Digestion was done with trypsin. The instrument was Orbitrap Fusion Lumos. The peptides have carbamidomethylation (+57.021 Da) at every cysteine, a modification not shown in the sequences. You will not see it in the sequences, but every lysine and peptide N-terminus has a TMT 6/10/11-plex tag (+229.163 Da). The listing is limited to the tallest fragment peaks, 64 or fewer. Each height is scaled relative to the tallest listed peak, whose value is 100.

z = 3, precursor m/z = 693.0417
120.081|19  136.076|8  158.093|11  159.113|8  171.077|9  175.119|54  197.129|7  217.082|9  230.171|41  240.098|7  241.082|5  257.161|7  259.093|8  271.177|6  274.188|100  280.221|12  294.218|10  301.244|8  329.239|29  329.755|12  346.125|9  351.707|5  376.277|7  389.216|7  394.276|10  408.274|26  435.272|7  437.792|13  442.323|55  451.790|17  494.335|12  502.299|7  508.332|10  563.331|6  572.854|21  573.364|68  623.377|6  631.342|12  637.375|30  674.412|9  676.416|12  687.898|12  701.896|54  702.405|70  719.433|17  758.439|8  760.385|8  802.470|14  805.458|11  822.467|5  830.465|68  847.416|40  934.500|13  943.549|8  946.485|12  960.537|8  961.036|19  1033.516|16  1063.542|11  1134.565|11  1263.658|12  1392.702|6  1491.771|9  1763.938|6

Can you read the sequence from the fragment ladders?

A neutral mass of 2076.103 Da follows from the precursor at m/z 693.0417 with charge 3+.

y series (read from the C-terminus; start 19.018, water plus a proton):
y1 175.119: +156.101 = R
y2 274.188: +99.069 = V
y3 389.216: +115.028 = D
y4 502.299: +113.083 = L/I
y5 631.342: +129.043 = E
y6 760.385: +129.043 = E
y7 847.416: +87.031 = S
y8 946.485: +99.069 = V
y9 1033.516: +87.031 = S
y10 1134.565: +101.049 = T
Whole peptide (MH+) minus the last y ion: 942.55 = an unread stretch

The b ions, taken from the N-terminus, build up from a proton (1.007):
b1 329.239: +328.232 = V with the terminal +229.16
b2 442.323: +113.084 = L/I
b3 573.364: +131.041 = M
b4 702.405: +129.041 = E
b5 830.465: +128.060 = Q
b6 943.549: +113.084 = L/I

The peptide assignment is VLMEQLTSVSEELDVR, for which the calculated mass is 2076.098 Da. Telling L from I takes more than these masses.

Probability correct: 0.99
Fragment assignments:
  158.093 y1-17
  175.119 y1
  217.082 internal SE
  230.171 tag ion
  241.082 internal EE-18
  257.161 y2-17
  259.093 internal EE
  274.188 y2
  301.244 a1
  329.239 b1
  346.125 internal SEE
  389.216 y3
  442.323 b2
  502.299 y4
  573.364 b3
  631.342 y5
  674.412 a4
  702.405 b4
  760.385 y6
  802.470 a5
  830.465 b5
  847.416 y7
  943.549 b6
  946.485 y8
  1033.516 y9
  1134.565 y10
Likely co-fragmented peptide: KVESLEEEIQFLR, charge 3, m/z 693.40; its peaks: y3 435.272, y4 563.331, y5 676.416, y6 805.458, y7 934.500, y8 1063.542, y10 1263.658, y11 1392.702, y12 1491.771